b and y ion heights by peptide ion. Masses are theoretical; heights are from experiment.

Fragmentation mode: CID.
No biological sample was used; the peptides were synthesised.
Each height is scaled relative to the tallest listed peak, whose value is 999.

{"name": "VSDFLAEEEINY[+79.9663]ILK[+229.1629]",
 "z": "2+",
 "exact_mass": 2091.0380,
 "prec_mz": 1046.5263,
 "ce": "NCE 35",
 "masses": [996.992, 1020.452, 959.516, 376.276, 602.444, 1716.777, 489.360, 1072.600, 845.474, 891.409, 1530.765, 1201.643, 1133.536, 1603.693, 1490.609, 822.428, 1247.579, 1330.686, 1459.728, 762.367, 895.963, 953.476, 633.324, 562.287, 1643.849, 730.368, 449.203, 601.325, 665.846, 765.886],
 "heights": [999, 450, 430, 420, 220, 220, 200, 170, 150, 150, 150, 140, 130, 130, 110, 90, 80, 80, 80, 70, 60, 60, 50, 40, 40, 30, 20, 20, 20, 20],
 "annotation": ["y14(2+)", "b9", "y5", "y1", "y3", "b14", "y2", "y6", "y4", "b8", "y10", "y7", "b10", "b13", "b12", "y11(2+)", "b11", "y8", "y9", "b7", "y12(2+)", "y13(2+)", "b6", "b5", "y11", "y9(2+)", "b4", "y7(2+)", "y8(2+)", "y10(2+)"]}

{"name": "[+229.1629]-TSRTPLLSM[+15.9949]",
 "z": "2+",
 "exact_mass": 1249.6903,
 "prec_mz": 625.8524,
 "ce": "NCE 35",
 "masses": [543.329, 499.813, 998.620, 576.306, 443.271, 253.085, 885.536, 1085.652, 574.351, 675.399, 920.487, 366.169, 331.218, 677.354, 338.203, 418.250, 479.253, 833.455, 386.729, 417.231, 772.451],
 "heights": [999, 441, 360, 279, 267, 221, 174, 163, 151, 128, 93, 81, 70, 58, 35, 35, 35, 23, 12, 12, 12],
 "annotation": ["b8(2+)", "b7(2+)", "b7", "y5", "b6(2+)", "y2", "b6", "b8", "b3", "b4", "y8", "y3", "b1", "y6", "b4(2+)", "b2", "y4", "y7", "b5(2+)", "y7(2+)", "b5"]}

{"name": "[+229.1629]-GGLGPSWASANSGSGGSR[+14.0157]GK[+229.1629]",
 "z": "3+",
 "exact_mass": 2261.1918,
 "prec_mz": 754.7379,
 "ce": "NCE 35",
 "masses": [903.458, 433.297, 514.319, 698.403, 874.948, 690.446, 457.297, 955.520, 518.291, 884.483, 988.511, 782.905, 1035.574, 826.421, 344.213, 1042.552, 948.542, 611.371, 960.000, 1113.589, 654.347, 915.458, 575.312, 1149.617, 1307.687, 804.489, 1220.654, 1227.632, 474.775, 287.192, 376.276, 1378.724, 891.521, 402.748, 943.969, 345.727, 603.414, 1314.664, 446.264, 747.467, 374.237, 1371.685, 1458.718, 1564.803, 1651.835, 1515.739],
 "heights": [999, 629, 599, 589, 559, 470, 430, 420, 310, 310, 280, 250, 250, 240, 220, 200, 190, 180, 180, 180, 170, 170, 150, 150, 140, 110, 110, 110, 100, 90, 90, 80, 70, 60, 60, 50, 40, 40, 30, 30, 20, 20, 20, 20, 20, 10],
 "annotation": ["y17(2+)", "y2", "b4", "b6", "y16(2+)", "y4", "b3", "b8", "y9(2+)", "b7", "y19(2+)", "y14(2+)", "y9", "y15(2+)", "b2", "b9", "y8", "b5", "y18(2+)", "b10", "y12(2+)", "b18(2+)", "y10(2+)", "y10", "y12", "y6", "y11", "b11", "y8(2+)", "b1", "y1", "y13", "y7", "y6(2+)", "b19(2+)", "y4(2+)", "y3", "b12", "y7(2+)", "y5", "y5(2+)", "b13", "b14", "y14", "y15", "b15"]}

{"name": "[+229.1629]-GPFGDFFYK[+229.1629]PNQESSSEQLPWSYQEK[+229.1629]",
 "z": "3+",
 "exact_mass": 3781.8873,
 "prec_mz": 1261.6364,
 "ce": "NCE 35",
 "masses": [1166.604, 1309.152, 1540.774, 703.361, 759.413, 1517.819, 993.512, 1188.581, 1704.317, 883.472, 1160.561, 1279.688, 1312.174, 1450.718, 1797.886, 1037.028, 1407.747, 796.440, 1124.060, 704.377, 928.990, 997.498, 1639.795, 864.961, 1069.552, 1748.859, 633.377, 1133.545, 1252.610, 1536.790, 1623.822, 1710.854, 850.430, 1080.544, 1357.679, 1393.706, 1467.240, 1494.234, 1575.766, 376.276, 505.318, 583.806, 588.334, 1027.997, 1626.798, 1700.332, 1728.915, 1926.928, 531.313, 1598.287, 1986.016],
 "heights": [999, 969, 410, 280, 250, 240, 220, 160, 140, 130, 120, 110, 100, 100, 100, 90, 90, 80, 80, 70, 70, 70, 70, 60, 60, 60, 50, 50, 50, 50, 50, 50, 40, 40, 40, 40, 40, 40, 40, 30, 30, 20, 20, 20, 20, 20, 20, 20, 10, 10, 10],
 "annotation": ["y7", "b19(2+)", "y21(2+)", "b5", "b9(2+)", "b9", "b13(2+)", "b17(2+)", "b25(2+)", "y5", "b8", "y8", "y18(2+)", "b21(2+)", "y13", "b14(2+)", "y9", "y4", "b16(2+)", "y9(2+)", "b12(2+)", "b7", "b24(2+)", "b11(2+)", "y6", "y25(2+)", "y3", "y17(2+)", "b18(2+)", "y10", "y11", "y12", "b6", "b15(2+)", "b20(2+)", "y19(2+)", "y20(2+)", "b22(2+)", "b23(2+)", "y1", "y2", "y7(2+)", "b4", "y15(2+)", "y23(2+)", "y24(2+)", "b11", "y14", "b3", "y22(2+)", "b13"]}

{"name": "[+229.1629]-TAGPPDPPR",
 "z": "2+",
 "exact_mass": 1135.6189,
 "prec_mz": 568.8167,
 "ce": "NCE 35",
 "masses": [768.409, 369.224, 175.119, 402.255, 459.276],
 "heights": [999, 819, 40, 10, 10],
 "annotation": ["b6", "y3", "y1", "b2", "b3"]}

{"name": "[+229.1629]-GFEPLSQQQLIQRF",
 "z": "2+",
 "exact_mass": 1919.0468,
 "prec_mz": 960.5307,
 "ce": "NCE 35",
 "masses": [1357.759, 563.330, 877.991, 1147.622, 773.440, 434.260, 932.531, 1244.647, 1486.801, 860.472, 1470.815, 988.530, 1060.590, 679.383, 1116.589, 660.355, 676.414, 804.473, 287.192, 1633.870, 450.246, 1260.706, 1598.874, 322.187],
 "heights": [999, 639, 270, 200, 180, 150, 140, 110, 110, 100, 100, 90, 90, 80, 80, 70, 70, 70, 50, 50, 40, 40, 30, 20],
 "annotation": ["y11", "y4", "b13(2+)", "y9", "b5", "b2", "y7", "b9", "y12", "b6", "b11", "b7", "y8", "y11(2+)", "b8", "b4", "y5", "y6", "b1", "y13", "y3", "y10", "b12", "y2"]}

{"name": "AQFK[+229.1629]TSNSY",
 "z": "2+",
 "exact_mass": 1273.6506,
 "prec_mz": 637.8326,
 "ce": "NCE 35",
 "masses": [538.285, 547.296, 704.429, 892.509, 602.314, 503.780, 1075.562, 805.477, 571.236, 928.494, 1006.552, 269.113, 446.758, 383.156, 470.188, 200.103, 347.171, 352.718, 1093.584, 182.081, 403.242],
 "heights": [999, 669, 490, 370, 310, 300, 290, 280, 270, 200, 160, 110, 100, 90, 70, 60, 40, 30, 30, 20, 20],
 "annotation": ["y7(2+)", "b8(2+)", "b4", "b6", "y8(2+)", "b7(2+)", "y7", "b5", "y5", "y6", "b7", "y2", "b6(2+)", "y3", "y4", "b2", "b3", "b4(2+)", "b8", "y1", "b5(2+)"]}

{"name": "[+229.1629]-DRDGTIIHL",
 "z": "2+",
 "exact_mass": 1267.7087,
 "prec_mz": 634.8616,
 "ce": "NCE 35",
 "masses": [569.314, 1000.562, 501.298, 616.325, 269.161, 887.478, 653.398, 444.243, 345.197, 924.526, 382.245, 387.701, 495.329, 596.377, 768.425, 774.394],
 "heights": [999, 560, 353, 256, 231, 146, 134, 97, 73, 73, 49, 24, 24, 24, 24, 24],
 "annotation": ["b8(2+)", "b7", "b2", "b3", "y2", "b6", "y6", "b6(2+)", "b1", "y8", "y3", "b5(2+)", "y4", "y5", "y7", "b5"]}

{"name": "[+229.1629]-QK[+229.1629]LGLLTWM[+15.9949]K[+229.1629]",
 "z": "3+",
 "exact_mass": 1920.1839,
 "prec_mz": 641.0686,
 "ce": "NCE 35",
 "masses": [556.384, 606.908, 499.842, 523.311, 699.947, 709.390, 810.438, 376.276, 443.300],
 "heights": [999, 874, 624, 250, 250, 250, 250, 125, 125],
 "annotation": ["b6(2+)", "b7(2+)", "b5(2+)", "y2", "b8(2+)", "y3", "y4", "y1", "b4(2+)"]}

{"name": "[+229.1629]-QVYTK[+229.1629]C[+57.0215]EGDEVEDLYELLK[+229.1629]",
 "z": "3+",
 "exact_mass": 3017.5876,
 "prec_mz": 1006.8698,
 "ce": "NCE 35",
 "masses": [770.398, 1209.083, 948.974, 1265.625, 1063.030, 1144.562, 602.444, 884.453, 731.486, 894.550, 1322.167, 376.276, 489.360, 1251.703, 684.373, 1331.190, 834.919, 1479.814, 1281.656, 970.972, 1122.661, 620.361, 358.229, 712.884, 1200.124, 1350.772, 457.297, 721.408, 1651.863, 826.435, 1539.788, 1668.830, 539.837, 1149.601, 1367.739, 1424.761, 675.890, 1078.666, 1594.841, 626.355, 797.924, 1767.899, 301.726, 447.779, 504.321, 890.956, 1238.697],
 "heights": [999, 659, 519, 420, 400, 360, 340, 290, 280, 260, 250, 230, 230, 230, 220, 220, 210, 210, 190, 180, 170, 140, 120, 120, 120, 120, 100, 100, 100, 50, 50, 50, 40, 40, 40, 40, 30, 30, 30, 20, 20, 20, 10, 10, 10, 10, 10],
 "annotation": ["b9(2+)", "b16(2+)", "b12(2+)", "b17(2+)", "b14(2+)", "b15(2+)", "y3", "b11(2+)", "y4", "y5", "b18(2+)", "y1", "y2", "y8", "b7(2+)", "y18(2+)", "b10(2+)", "y10", "y17(2+)", "y14(2+)", "y7", "b3", "b1", "b8(2+)", "y16(2+)", "y9", "b2", "b4", "y12", "y12(2+)", "b9", "b10", "b5(2+)", "y15(2+)", "b7", "b8", "y9(2+)", "b5", "y11", "y8(2+)", "y11(2+)", "b11", "y3(2+)", "y5(2+)", "y6(2+)", "y13(2+)", "b6"]}